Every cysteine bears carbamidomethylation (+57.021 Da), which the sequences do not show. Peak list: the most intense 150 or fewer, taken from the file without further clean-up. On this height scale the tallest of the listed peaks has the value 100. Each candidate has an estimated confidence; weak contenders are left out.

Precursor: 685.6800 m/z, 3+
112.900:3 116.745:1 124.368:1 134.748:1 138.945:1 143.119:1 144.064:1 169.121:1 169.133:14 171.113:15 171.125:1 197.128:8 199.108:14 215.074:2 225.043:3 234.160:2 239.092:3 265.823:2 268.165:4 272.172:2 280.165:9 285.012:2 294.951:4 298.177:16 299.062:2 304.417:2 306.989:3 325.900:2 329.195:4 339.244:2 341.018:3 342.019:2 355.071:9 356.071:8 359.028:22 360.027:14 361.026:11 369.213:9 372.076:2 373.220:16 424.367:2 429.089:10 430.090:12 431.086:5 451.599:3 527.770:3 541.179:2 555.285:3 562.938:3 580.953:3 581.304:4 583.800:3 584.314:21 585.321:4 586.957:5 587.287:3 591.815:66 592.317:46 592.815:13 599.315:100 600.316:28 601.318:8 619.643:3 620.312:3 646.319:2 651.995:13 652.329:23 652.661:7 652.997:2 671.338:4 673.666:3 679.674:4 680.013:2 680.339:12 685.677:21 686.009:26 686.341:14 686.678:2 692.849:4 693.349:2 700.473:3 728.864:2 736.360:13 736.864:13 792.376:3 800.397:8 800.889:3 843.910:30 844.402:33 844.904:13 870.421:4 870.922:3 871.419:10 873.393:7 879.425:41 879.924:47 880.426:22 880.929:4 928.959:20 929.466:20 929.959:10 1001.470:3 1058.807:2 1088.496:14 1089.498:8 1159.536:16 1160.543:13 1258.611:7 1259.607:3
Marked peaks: internal PV-CO (169.133); a2 (171.113); internal PV (197.128); b2 (199.108); internal PVA (268.165); y2 (272.172); b3-H2O (280.165); b3 (298.177); b4 (369.213); y3 (373.220); y9(2+) (527.770); y5-H2O (581.304); y10(2+) (591.815); y10(2+) isotope (592.317); y10(2+) 2nd isotope (592.815); y5 (599.315); y5 isotope (600.316); y5 2nd isotope (601.318); y17(3+) (619.643); y18(3+) (651.995); y18(3+) isotope (652.329); y18(3+) 2nd isotope (652.661); y18(3+) 3rd isotope (652.997); b7 (671.338); p-H2O(3+) (679.674); p-H2O(3+) isotope (680.013); p(3+) (685.677); p(3+) isotope (686.009); p(3+) 2nd isotope (686.341); p(3+) 3rd isotope (686.678); y12(2+) (692.849); y12(2+) isotope (693.349); b14(2+) (728.864); y13(2+) (736.360); y13(2+) isotope (736.864); y14(2+) (800.397); y15(2+) (843.910); y16-H2O(2+) (870.421); y16-H2O(2+) isotope (870.922); b9 (873.393); y16(2+) (879.425); y16(2+) isotope (879.924); y16(2+) 2nd isotope (880.426); y16(2+) 3rd isotope (880.929); y17(2+) (928.959); y17(2+) isotope (929.466)
Leading candidate: TPVASQSSDKPSRDPETPR
Chance of being right: 90%
Mods: none; Chemical formula: C84H139N27O33; Calculated monoisotopic mass: 2054.0029 Da; Error: +7.4 ppm; Explained intensity: 68%; Cleavages seen: 12 of 18; Protein match: Cell division cycle-associated protein 3 (CDCA3, Q99618); Position in protein: 161-179

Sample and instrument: Species of origin: Homo sapiens. Fragmentation = HCD.